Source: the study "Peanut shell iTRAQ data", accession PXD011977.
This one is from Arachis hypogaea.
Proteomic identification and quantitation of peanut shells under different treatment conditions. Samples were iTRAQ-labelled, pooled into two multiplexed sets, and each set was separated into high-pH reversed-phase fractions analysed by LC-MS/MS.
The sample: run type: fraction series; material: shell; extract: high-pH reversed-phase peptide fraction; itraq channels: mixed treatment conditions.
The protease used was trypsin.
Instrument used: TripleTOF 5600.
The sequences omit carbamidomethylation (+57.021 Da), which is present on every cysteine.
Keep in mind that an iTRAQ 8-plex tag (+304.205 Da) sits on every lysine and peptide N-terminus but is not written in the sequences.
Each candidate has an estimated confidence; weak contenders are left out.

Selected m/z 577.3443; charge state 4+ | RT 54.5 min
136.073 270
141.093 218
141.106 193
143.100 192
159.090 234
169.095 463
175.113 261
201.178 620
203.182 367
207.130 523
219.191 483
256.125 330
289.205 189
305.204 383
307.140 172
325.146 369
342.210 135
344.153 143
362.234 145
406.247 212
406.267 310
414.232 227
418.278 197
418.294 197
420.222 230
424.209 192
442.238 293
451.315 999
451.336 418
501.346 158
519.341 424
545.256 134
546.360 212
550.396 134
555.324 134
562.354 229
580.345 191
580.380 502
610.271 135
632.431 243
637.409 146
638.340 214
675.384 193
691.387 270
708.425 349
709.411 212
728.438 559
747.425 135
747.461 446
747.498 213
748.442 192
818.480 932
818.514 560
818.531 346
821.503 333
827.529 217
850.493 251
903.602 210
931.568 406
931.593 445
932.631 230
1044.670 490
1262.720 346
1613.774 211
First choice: TLLDALLPASSVLQEK - near certain, 99%
PTMs: only the fixed ones | Formula: C90[13C]14H180N24[15N]2O31 | Calculated monoisotopic mass: 2305.3718 Da | Precursor error: -10.3 ppm | Order taken from the database: P8-V12, Q14-E15
What each peak is:
451.315  y1
708.425  y3
821.503  y4
1262.720  y9
406.267  b1
519.341  b2
632.431  b3
747.461  b4
818.480  b5
931.568  b6
1044.670  b7
562.354  y2-H2O
691.387  y3-NH3